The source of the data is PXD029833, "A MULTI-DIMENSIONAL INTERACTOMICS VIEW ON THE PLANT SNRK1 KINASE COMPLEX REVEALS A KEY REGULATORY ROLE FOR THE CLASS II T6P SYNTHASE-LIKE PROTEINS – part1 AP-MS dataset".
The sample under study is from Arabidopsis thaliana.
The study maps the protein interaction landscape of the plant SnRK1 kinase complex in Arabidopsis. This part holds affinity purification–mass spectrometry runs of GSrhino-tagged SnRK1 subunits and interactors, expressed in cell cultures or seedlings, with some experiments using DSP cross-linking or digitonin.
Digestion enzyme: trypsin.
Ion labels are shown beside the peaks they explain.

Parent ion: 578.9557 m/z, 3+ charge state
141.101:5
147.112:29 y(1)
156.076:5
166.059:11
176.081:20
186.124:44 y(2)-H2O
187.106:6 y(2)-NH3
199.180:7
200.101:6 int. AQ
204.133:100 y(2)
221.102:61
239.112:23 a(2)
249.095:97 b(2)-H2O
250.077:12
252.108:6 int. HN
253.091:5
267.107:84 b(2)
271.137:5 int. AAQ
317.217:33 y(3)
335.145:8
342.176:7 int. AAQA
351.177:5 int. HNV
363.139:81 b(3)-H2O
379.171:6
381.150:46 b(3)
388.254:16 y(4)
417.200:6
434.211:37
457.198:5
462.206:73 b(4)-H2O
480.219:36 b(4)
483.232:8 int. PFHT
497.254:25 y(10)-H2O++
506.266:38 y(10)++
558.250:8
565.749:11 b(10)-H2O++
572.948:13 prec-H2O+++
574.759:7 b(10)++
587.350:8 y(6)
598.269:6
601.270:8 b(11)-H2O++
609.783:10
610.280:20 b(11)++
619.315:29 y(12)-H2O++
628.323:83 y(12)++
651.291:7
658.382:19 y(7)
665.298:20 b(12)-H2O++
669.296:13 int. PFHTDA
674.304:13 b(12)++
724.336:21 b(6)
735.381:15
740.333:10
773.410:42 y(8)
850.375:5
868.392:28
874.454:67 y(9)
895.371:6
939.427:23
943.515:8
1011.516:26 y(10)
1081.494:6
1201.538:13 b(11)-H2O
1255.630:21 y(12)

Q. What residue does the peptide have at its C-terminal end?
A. Lysine, written K.

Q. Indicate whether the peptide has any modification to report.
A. No.

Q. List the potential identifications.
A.
1. EHNVPFHTDAAQAIGK - 0.99

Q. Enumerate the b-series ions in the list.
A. b2, b3, b4, b6, b10, b11 and b12.

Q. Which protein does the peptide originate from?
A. Cysteine desulfurase, mitochondrial (NIFS1, O49543), residues 220 to 235 (other genes whose proteins hold it: 2).

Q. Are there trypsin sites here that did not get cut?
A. Zero.

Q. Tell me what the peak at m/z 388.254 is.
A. At m/z 388.254 the ion is y(4), which denotes the last 4 residues (AIGK), charge 1+.